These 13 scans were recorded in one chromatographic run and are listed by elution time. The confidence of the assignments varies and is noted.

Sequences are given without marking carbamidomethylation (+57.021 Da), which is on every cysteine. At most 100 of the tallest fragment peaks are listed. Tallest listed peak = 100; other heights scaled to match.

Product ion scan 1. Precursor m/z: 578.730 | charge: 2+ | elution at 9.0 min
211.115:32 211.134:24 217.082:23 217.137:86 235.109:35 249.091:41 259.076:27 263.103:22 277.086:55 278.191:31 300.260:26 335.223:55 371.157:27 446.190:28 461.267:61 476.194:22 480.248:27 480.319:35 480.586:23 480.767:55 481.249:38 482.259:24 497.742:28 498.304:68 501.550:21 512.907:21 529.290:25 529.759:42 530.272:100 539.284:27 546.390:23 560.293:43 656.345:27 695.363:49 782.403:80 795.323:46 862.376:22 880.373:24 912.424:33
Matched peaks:
* 249.091 = a2
* 259.076 = b2-H2O
* 277.086 = b2
* 335.223 = y3
* 461.267 = y5-H3PO4
* 695.363 = y7-H3PO4
* 782.403 = y8-H3PO4
* 862.376 = y8-H2O
* 880.373 = y8
Likeliest peptide: M[Oxidation]ESSFGS[Phospho]PSK[Label:2H(4)]
Assignment confidence: 35%
Measured neutral mass: 1155.445 Da

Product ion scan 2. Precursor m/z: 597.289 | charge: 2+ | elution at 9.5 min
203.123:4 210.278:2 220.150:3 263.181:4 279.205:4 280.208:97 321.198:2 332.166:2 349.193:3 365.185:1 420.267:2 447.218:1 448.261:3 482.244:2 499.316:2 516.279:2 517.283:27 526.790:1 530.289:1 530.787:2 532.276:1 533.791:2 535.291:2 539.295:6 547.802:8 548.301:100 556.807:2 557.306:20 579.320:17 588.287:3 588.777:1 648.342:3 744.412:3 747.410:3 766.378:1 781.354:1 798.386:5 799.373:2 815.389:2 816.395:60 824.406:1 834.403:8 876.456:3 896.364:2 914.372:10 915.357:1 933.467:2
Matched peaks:
* 203.123 = b2-NH3
* 220.150 = b2
* 263.181 = y2-NH3
* 280.208 = y2
* 321.198 = a3
* 332.166 = b3-NH3
* 349.193 = b3
* 420.267 = a4
* 448.261 = b4
* 517.283 = b5-H3PO4
* 548.301 = precursor-H3PO4^2+
* 579.320 = y5
* 588.287 = precursor-H2O^2+
* 588.777 = precursor-NH3^2+
* 648.342 = y6-H3PO4
* 747.410 = y7-H3PO4
* 816.395 = b8-H3PO4
* 876.456 = y8-H3PO4
* 896.364 = b8-H2O
* 914.372 = b8
Likeliest peptide: GR[Label:13C(6)]EVS[Phospho]PSDVR[Label:13C(6)]
Assignment confidence: 98%
Mods: a heavy SILAC label on R2, phosphorylation on S5 and a heavy SILAC label on R10; Theoretical neutral mass: 1192.5640 Da; Explained intensity: 80%; Cleavages seen: 5 of 9; Measured neutral mass: 1192.563 Da

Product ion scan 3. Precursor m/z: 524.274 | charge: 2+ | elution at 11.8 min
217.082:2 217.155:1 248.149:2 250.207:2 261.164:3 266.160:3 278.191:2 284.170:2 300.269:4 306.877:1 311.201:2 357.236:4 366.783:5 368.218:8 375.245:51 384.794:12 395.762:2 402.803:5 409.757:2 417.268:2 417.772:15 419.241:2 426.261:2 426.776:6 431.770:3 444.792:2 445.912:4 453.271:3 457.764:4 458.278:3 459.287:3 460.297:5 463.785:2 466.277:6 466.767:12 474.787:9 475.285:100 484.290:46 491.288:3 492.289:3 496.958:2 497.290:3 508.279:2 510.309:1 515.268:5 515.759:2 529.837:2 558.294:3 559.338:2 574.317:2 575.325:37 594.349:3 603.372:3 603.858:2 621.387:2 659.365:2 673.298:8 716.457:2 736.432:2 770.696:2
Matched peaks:
* 217.082 = b2
* 261.164 = y2-NH3
* 278.191 = y2
* 357.236 = y3-H2O
* 375.245 = y3
* 417.772 = y7-H3PO4^2+
* 458.278 = y4-H3PO4
* 466.767 = y7^2+
* 475.285 = precursor-H3PO4^2+
* 492.289 = b4
* 515.268 = precursor-H2O^2+
* 515.759 = precursor-NH3^2+
* 575.325 = b5-H3PO4
* 673.298 = b5
Likeliest peptide: DTLR[Label:13C(6)]T[Phospho]PPR[Label:13C(6)]
Assignment confidence: 99%
Mods: a heavy SILAC label on R4, phosphorylation on T5 and a heavy SILAC label on R8; Theoretical neutral mass: 1046.5313 Da; Explained intensity: 57%; Cleavages seen: 5 of 7; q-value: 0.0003; Measured neutral mass: 1046.533 Da

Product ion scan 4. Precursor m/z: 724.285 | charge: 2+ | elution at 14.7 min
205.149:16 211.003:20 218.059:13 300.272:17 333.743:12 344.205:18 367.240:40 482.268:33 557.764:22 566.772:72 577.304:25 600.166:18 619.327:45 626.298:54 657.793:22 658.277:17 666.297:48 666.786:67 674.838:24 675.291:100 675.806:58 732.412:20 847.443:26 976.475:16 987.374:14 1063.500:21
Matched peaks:
* 218.059 = b2
* 367.240 = y3
* 482.268 = y4
* 566.772 = y10-H3PO4^2+
* 619.327 = y5
* 675.291 = precursor-H3PO4^2+
* 732.412 = y6
* 847.443 = y7
* 976.475 = y8
* 1063.500 = y9
Likeliest peptide: CGS[Phospho]SEDLHDSVR[Label:13C(6)]
Assignment confidence: 75%
Not ruled out: CGSS[Phospho]EDLHDSVR[Label:13C(6)] - 20%
Measured neutral mass: 1446.555 Da

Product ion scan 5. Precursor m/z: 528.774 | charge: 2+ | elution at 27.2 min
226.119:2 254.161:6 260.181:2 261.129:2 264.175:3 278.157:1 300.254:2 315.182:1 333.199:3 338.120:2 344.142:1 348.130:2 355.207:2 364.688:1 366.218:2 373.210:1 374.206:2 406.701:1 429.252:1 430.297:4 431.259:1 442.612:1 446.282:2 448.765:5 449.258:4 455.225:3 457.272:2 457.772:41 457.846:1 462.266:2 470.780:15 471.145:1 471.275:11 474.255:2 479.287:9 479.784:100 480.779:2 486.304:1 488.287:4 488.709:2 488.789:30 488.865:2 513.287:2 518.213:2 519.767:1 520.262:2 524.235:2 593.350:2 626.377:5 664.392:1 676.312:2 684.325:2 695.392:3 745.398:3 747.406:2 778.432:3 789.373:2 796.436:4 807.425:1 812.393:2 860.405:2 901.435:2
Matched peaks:
* 264.175 = b2
* 278.157 = y2-NH3
* 333.199 = b3-H3PO4
* 366.218 = y3
* 446.282 = b4-H3PO4
* 479.784 = precursor-H3PO4^2+
* 513.287 = y4
* 519.767 = precursor-H2O^2+
* 520.262 = precursor-NH3^2+
* 593.350 = b5-H3PO4
* 626.377 = y5
* 664.392 = b6-H3PO4
* 695.392 = y6-H3PO4
* 778.432 = b7-H3PO4
* 796.436 = y7-H3PO4
Likeliest peptide: R[Label:13C(6)]TS[Phospho]LFANR[Label:13C(6)]
Assignment confidence: 90%
Not ruled out: R[Label:13C(6)]T[Phospho]SLFANR[Label:13C(6)] - 5%
Mods: a heavy SILAC label on R1, phosphorylation on S3 and a heavy SILAC label on R8; Theoretical neutral mass: 1055.5316 Da; Explained intensity: 41%; Cleavages seen: 4 of 7; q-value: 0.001; Measured neutral mass: 1055.533 Da

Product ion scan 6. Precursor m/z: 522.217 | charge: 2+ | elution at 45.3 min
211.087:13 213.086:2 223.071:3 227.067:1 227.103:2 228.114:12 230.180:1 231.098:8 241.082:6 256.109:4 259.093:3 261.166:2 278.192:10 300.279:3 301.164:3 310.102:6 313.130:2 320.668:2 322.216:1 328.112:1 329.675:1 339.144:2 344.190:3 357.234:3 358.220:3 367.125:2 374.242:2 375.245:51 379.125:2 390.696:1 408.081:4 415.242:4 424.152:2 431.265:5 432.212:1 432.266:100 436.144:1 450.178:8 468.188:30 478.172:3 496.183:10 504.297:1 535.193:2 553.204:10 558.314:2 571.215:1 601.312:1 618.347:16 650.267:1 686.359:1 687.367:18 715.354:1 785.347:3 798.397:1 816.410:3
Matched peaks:
* 231.098 = a2
* 241.082 = b2-H2O
* 259.093 = b2
* 261.166 = y2-NH3
* 278.192 = y2
* 301.164 = y5-NH3^2+
* 328.112 = b3-H3PO4
* 344.190 = y6-H3PO4^2+
* 357.234 = y3-H2O
* 358.220 = y3-NH3
* 375.245 = y3
* 408.081 = b3-H2O
* 415.242 = y4-NH3
* 432.266 = y4
* 571.215 = b5-H3PO4
* 618.347 = y5
* 687.367 = y6-H3PO4
* 785.347 = y6
* 816.410 = y7-H3PO4
Likeliest peptide: EES[Phospho]WGPPR[Label:13C(6)]
Assignment confidence: 99%
Mods: phosphorylation on S3 and a heavy SILAC label on R8; Theoretical neutral mass: 1042.4217 Da; Explained intensity: 63%; Cleavages seen: 5 of 7; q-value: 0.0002; Measured neutral mass: 1042.419 Da

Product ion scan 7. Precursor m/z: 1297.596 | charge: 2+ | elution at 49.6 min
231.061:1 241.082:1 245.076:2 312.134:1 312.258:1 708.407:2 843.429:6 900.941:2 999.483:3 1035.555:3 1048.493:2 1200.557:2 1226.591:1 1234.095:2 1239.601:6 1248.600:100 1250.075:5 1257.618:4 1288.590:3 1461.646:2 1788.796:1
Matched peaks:
* 708.407 = y7
* 843.429 = y15^2+
* 900.941 = y16^2+
* 999.483 = y19-H3PO4^2+
* 1035.555 = y10
* 1248.600 = precursor-H3PO4^2+
* 1288.590 = precursor-H2O^2+
* 1461.646 = b15-H3PO4
* 1788.796 = b18-H3PO4
Likeliest peptide: GAVAAEGAS[Phospho]DTER[Label:13C(6)]EEPTESQGLAAR[Label:13C(6)]
Assignment confidence: 60%
Measured neutral mass: 2593.177 Da

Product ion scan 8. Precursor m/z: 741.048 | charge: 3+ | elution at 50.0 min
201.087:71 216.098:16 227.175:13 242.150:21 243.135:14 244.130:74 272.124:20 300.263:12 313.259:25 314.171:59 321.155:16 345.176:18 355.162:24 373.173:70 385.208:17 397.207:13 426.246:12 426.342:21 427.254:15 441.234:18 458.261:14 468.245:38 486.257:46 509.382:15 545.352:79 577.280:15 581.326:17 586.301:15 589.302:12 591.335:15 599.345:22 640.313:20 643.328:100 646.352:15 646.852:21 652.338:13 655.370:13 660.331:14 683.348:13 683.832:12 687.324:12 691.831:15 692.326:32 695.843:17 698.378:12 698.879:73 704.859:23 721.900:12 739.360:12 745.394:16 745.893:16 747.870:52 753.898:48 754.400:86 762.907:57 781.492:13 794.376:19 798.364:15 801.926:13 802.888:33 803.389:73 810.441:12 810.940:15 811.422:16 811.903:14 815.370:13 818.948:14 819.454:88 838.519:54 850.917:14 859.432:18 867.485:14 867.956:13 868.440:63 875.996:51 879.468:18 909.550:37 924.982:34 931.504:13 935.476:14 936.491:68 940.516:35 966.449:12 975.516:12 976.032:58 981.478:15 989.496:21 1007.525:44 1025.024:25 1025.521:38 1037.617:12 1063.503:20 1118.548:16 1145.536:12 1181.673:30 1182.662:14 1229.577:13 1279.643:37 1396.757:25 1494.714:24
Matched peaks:
* 201.087 = AE internal
* 216.098 = QS internal
* 227.175 = LL internal
* 242.150 = LQ internal
* 243.135 = EL internal
* 244.130 = b3
* 272.124 = AAE internal
* 313.259 = y2
* 314.171 = AEL internal
* 345.176 = a4
* 355.162 = b4-H2O
* 373.173 = b4
* 385.208 = AAEL internal
* 426.342 = y3
* 427.254 = AELL internal
* 458.261 = a5
* 468.245 = b5-H2O
* 486.257 = b5
* 509.382 = y4-H3PO4
* 581.326 = b6-H2O
* 591.335 = y12-H3PO4^2+
* 599.345 = b6
* 655.370 = y13-H3PO4^2+
* 695.843 = y13-NH3^2+
* 698.879 = y14-H3PO4^2+
* 739.360 = y14-NH3^2+
* 747.870 = y14^2+
* 762.907 = y15-H3PO4^2+
* 781.492 = y7-H3PO4
* 802.888 = y15-H2O^2+
* 803.389 = y15-NH3^2+
* 811.903 = y15^2+
* 819.454 = y16-H3PO4^2+
* 838.519 = y8-H3PO4
* 859.432 = y16-H2O^2+
* 868.440 = y16^2+
* 875.996 = y17-H3PO4^2+
* 879.468 = y7
* 909.550 = y9-H3PO4
* 924.982 = y17^2+
* 936.491 = y8
* 940.516 = y18-H3PO4^2+
* 976.032 = y19-H3PO4^2+
* 989.496 = y18^2+
* 1007.525 = y9
* 1025.024 = y19^2+
* 1025.521 = y19^2+ iso1
* 1037.617 = y10-H3PO4
* 1118.548 = y10-NH3
* 1181.673 = y12-H3PO4
* 1279.643 = y12
* 1396.757 = y14-H3PO4
* 1494.714 = y14
Likeliest peptide: TAAELLQSQGSQAGGSQT[Phospho]LK[Label:2H(4)]R[Label:13C(6)]
Assignment confidence: 80%
Not ruled out: TAAELLQSQGSQAGGS[Phospho]QTLK[Label:2H(4)]R[Label:13C(6)] - 20%
Measured neutral mass: 2220.122 Da

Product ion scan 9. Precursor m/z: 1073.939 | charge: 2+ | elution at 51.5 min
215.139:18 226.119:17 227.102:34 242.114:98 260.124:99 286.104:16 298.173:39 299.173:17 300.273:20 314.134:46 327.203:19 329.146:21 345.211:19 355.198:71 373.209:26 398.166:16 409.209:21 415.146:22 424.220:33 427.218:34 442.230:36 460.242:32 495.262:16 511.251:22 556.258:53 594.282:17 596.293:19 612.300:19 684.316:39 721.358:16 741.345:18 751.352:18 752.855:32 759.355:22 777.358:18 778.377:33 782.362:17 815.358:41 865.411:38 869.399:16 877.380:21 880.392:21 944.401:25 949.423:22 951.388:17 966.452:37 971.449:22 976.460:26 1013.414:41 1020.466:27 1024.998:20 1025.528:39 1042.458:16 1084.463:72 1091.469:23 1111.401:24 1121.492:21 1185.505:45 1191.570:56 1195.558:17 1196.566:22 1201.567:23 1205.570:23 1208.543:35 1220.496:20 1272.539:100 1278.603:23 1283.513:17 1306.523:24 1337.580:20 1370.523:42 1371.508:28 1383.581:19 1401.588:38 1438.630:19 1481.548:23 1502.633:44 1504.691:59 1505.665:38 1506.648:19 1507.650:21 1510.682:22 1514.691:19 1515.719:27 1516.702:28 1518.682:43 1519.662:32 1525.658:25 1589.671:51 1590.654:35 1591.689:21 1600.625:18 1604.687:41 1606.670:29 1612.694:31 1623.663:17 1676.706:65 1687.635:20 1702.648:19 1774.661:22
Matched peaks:
* 215.139 = TL internal
* 242.114 = b3-H2O
* 260.124 = b3
* 298.173 = y2
* 345.211 = a4
* 355.198 = b4-H2O
* 373.209 = b4
* 409.209 = y3-H2O
* 427.218 = y3
* 442.230 = b5-H2O
* 460.242 = b5
* 556.258 = y4
* 684.316 = y5
* 759.355 = b8-H2O
* 777.358 = b8
* 815.358 = y6
* 944.401 = y7
* 1013.414 = y8-H3PO4
* 1084.463 = y9-H3PO4
* 1111.401 = y8
* 1185.505 = y10-H3PO4
* 1272.539 = y11-H3PO4
* 1306.523 = y11-CH4SO
* 1370.523 = y11
* 1401.588 = y12-H3PO4
* 1481.548 = y12-H2O
* 1502.633 = y13-H3PO4
* 1589.671 = y14-H3PO4
* 1676.706 = y15-H3PO4
* 1687.635 = y14
* 1702.648 = b16-H2O
* 1774.661 = y15
Likeliest peptide: SATLSSTESTAS[Phospho]EMQEEM[Oxidation]K[Label:2H(4)]
Assignment confidence: 99%
Mods: phosphorylation on S12, oxidation on M18 and a SILAC label on K19; Theoretical neutral mass: 2145.8633 Da; Explained intensity: 44%; Cleavages seen: 11 of 18; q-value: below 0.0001; Measured neutral mass: 2145.863 Da

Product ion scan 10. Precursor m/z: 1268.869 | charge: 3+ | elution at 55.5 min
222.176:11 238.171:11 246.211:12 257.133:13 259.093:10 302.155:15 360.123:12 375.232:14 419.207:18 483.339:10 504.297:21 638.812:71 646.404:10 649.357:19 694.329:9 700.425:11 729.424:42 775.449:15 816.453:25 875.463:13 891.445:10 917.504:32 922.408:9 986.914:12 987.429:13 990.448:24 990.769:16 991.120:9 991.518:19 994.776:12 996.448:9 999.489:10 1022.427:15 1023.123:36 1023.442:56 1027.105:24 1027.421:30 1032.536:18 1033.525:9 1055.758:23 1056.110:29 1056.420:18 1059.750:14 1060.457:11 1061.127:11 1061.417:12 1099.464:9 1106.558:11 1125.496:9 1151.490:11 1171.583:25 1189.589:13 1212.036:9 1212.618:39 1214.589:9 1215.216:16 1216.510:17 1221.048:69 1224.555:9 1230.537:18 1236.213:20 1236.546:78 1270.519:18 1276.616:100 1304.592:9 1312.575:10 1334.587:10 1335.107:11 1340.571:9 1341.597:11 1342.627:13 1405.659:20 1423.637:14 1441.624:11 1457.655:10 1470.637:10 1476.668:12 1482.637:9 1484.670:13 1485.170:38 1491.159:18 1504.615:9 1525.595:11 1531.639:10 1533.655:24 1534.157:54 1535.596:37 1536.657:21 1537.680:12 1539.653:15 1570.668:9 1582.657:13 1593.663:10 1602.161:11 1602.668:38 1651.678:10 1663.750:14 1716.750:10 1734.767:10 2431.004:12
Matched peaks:
* 238.171 = y2
* 246.211 = b2
* 360.123 = PM[Oxidation]D internal
* 375.232 = y3
* 504.297 = b4
* 638.812 = y12^2+
* 694.329 = y13-H2O^2+
* 700.425 = b6
* 729.424 = y7
* 816.453 = y8
* 917.504 = y9
* 922.408 = b16-H3PO4^2+
* 986.914 = b17-H3PO4^2+
* 987.429 = y18-H2O^2+
* 996.448 = b8
* 1022.427 = b18-H3PO4^2+
* 1027.421 = b17-NH3^2+
* 1032.536 = y10
* 1125.496 = b9
* 1151.490 = b20-H3PO4^2+
* 1212.618 = y12-CH4SO
* 1236.213 = precursor-H3PO4^3+
* 1236.546 = precursor-H3PO4^3+ iso1
* 1276.616 = y12
* 1340.571 = y24^2+
* 1342.627 = b12-H3PO4
* 1405.659 = y13
* 1457.655 = b13-H3PO4
* 1602.161 = y29-H3PO4^2+
* 1602.668 = y29-H3PO4^2+ iso1
* 1663.750 = y15
* 1716.750 = y16-H2O
* 1734.767 = y16
* 2431.004 = b21-H3PO4
Likeliest peptide: IK[Label:2H(4)]EEPVS[Phospho]EEGEEDEEQEAEEEPM[Oxidation]DTSPSGLHSK[Label:2H(4)]
Assignment confidence: 99%
Mods: a SILAC label on K2, phosphorylation on S7, oxidation on M23 and a SILAC label on K33; Theoretical neutral mass: 3803.5856 Da; Explained intensity: 41%; Cleavages seen: 15 of 32; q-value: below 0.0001; Measured neutral mass: 3803.585 Da

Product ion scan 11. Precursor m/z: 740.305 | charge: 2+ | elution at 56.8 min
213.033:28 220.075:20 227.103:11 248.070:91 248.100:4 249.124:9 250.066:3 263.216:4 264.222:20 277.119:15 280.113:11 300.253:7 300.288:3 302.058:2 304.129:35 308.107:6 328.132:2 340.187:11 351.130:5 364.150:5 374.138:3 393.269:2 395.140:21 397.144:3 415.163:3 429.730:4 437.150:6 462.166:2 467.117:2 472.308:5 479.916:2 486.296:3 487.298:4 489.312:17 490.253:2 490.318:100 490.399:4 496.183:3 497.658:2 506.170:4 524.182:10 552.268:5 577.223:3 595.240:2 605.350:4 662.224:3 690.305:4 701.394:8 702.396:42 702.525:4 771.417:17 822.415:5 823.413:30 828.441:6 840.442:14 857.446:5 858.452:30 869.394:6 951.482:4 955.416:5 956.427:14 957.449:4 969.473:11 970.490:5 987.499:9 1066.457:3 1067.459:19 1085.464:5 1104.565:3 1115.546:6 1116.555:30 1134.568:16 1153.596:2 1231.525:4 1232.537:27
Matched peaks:
* 220.075 = a2
* 227.103 = PE internal
* 248.070 = b2
* 249.124 = FE-CO internal
* 264.222 = y2
* 277.119 = FE internal
* 280.113 = CF-CO internal
* 308.107 = CF internal
* 340.187 = PEL internal
* 364.150 = FES internal
* 393.269 = y3
* 395.140 = b3
* 429.730 = y8-H3PO4^2+
* 437.150 = CFE internal
* 467.117 = SS[Phospho]PD internal
* 472.308 = y4-H2O
* 490.318 = y4
* 496.183 = a4
* 506.170 = b4-H2O
* 524.182 = b4
* 552.268 = PDPEL internal
* 605.350 = y5
* 702.396 = y6
* 771.417 = y7-H3PO4
* 858.452 = y8-H3PO4
* 869.394 = y7
* 956.427 = y8
* 987.499 = y9-H3PO4
* 1067.459 = y9-H2O
* 1085.464 = y9
* 1134.568 = y10-H3PO4
* 1232.537 = y10
Likeliest peptide: SCFESS[Phospho]PDPELK[Label:2H(4)]
Assignment confidence: 99%
Mods: phosphorylation on S6 and a SILAC label on K12; Theoretical neutral mass: 1478.5938 Da; Explained intensity: 65%; Cleavages seen: 9 of 11; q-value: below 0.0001; Measured neutral mass: 1478.595 Da

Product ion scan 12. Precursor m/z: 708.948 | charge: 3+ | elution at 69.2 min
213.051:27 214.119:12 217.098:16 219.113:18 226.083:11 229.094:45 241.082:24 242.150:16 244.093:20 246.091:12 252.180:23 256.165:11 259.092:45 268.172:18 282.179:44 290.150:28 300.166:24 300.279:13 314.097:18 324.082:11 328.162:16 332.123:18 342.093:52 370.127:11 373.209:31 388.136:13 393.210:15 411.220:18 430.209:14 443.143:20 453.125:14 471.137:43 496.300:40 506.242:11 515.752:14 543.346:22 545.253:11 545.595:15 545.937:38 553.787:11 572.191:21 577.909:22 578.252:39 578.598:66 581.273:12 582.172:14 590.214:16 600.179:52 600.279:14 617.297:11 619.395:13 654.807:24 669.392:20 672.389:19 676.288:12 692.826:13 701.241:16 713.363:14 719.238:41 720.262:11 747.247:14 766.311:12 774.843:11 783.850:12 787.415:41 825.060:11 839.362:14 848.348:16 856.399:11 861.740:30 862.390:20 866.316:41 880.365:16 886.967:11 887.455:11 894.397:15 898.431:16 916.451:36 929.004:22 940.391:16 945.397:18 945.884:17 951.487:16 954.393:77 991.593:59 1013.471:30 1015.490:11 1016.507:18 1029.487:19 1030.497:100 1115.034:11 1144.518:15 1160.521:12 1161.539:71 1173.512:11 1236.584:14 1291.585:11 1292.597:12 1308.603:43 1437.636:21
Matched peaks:
* 217.098 = b2-H3PO4
* 282.179 = y2
* 332.123 = b3-H3PO4
* 370.127 = EEE-H2O internal
* 388.136 = EEE internal
* 393.210 = y3-H2O
* 411.220 = y3
* 506.242 = EDEK[Label:2H(4)] internal
* 515.752 = y8^2+
* 543.346 = y4
* 581.273 = y9^2+
* 590.214 = b5-H3PO4
* 654.807 = y10^2+
* 672.389 = y5
* 676.288 = precursor-H3PO4^3+
* 774.843 = y12-H2O^2+
* 783.850 = y12^2+
* 787.415 = y6
* 839.362 = y13-H2O^2+
* 866.316 = b7-H3PO4
* 898.431 = y7-H2O
* 916.451 = y7
* 940.391 = y15-H3PO4^2+
* 1013.471 = y8-NH3
* 1030.497 = y8
* 1144.518 = y9-NH3
* 1161.539 = y9
* 1291.585 = y10-NH3
* 1292.597 = y10-NH3 iso1
* 1308.603 = y10
* 1437.636 = y11
Likeliest peptide: FS[Phospho]DEEEFMNEDEK[Label:2H(4)]EMK[Label:2H(4)]
Assignment confidence: 99%
Mods: phosphorylation on S2, a SILAC label on K13 and a SILAC label on K16; Theoretical neutral mass: 2123.8192 Da; Explained intensity: 33%; Cleavages seen: 11 of 15; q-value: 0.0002; Measured neutral mass: 2123.822 Da

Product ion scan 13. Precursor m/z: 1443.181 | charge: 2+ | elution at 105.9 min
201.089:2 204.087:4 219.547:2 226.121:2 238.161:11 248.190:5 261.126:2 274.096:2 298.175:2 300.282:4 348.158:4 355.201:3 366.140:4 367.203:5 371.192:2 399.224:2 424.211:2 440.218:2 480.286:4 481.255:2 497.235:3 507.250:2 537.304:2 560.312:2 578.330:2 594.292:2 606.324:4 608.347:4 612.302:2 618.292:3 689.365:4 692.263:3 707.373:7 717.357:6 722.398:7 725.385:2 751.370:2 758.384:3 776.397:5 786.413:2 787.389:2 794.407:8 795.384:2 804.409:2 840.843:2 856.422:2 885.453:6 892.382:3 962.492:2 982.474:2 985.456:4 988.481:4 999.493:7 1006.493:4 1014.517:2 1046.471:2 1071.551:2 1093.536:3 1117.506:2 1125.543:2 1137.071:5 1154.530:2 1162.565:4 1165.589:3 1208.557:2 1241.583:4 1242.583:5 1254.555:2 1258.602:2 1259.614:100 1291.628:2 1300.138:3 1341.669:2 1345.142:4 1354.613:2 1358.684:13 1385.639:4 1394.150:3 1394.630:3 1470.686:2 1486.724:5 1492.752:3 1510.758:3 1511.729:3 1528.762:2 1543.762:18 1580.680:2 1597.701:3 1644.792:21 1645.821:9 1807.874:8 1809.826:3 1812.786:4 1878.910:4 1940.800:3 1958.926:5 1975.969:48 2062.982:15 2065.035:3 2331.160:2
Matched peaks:
* 238.161 = y2
* 261.126 = PY internal
* 298.175 = PLS internal
* 355.201 = GPLS internal
* 367.203 = y3
* 371.192 = b4-H2O
* 480.286 = y4
* 608.347 = y5
* 612.302 = b7-H3PO4
* 618.292 = PAYTGQ internal
* 692.263 = b7-H2O
* 722.398 = y6
* 725.385 = b8-H3PO4
* 885.453 = y7
* 892.382 = b9-H2O
* 982.474 = y8-NH3
* 988.481 = y17^2+
* 999.493 = y8
* 1137.071 = y20^2+
* 1162.565 = y9
* 1165.589 = y21^2+
* 1241.583 = y10-H2O
* 1242.583 = y10-NH3
* 1259.614 = y10
* 1300.138 = y24-H3PO4^2+
* 1341.669 = y11-NH3
* 1358.684 = y11
* 1486.724 = y12
* 1528.762 = b16-H3PO4
* 1543.762 = y13
* 1644.792 = y14
* 1807.874 = y15
* 1878.910 = y16
* 1958.926 = y17-NH3
* 1975.969 = y17
* 2062.982 = y18
Likeliest peptide: TSSIS[Phospho]GPLSPAYTGQVPYNYNQLEGR[Label:13C(6)]
Assignment confidence: 70%
Not ruled out: TSS[Phospho]ISGPLSPAYTGQVPYNYNQLEGR[Label:13C(6)] - 20%; T[Phospho]SSISGPLSPAYTGQVPYNYNQLEGR[Label:13C(6)] - 5%; TS[Phospho]SISGPLSPAYTGQVPYNYNQLEGR[Label:13C(6)] - 5%
Measured neutral mass: 2884.347 Da

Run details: Species of origin: Homo sapiens. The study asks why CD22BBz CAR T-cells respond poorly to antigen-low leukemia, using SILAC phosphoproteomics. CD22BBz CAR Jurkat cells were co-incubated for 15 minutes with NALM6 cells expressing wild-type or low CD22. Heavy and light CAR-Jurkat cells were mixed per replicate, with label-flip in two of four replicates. The sample: strain: Jurkat (CD22BBz CAR clone) co-incubated with NALM6; material: cells; time: 15 min co-incubation; extract: phosphopeptides (TiO2 and Fe-NTA enrichment); fraction: high pH fraction 5. Enzyme used for proteolysis: trypsin. Instrument: Q Exactive HF-X; fragmentation: HCD.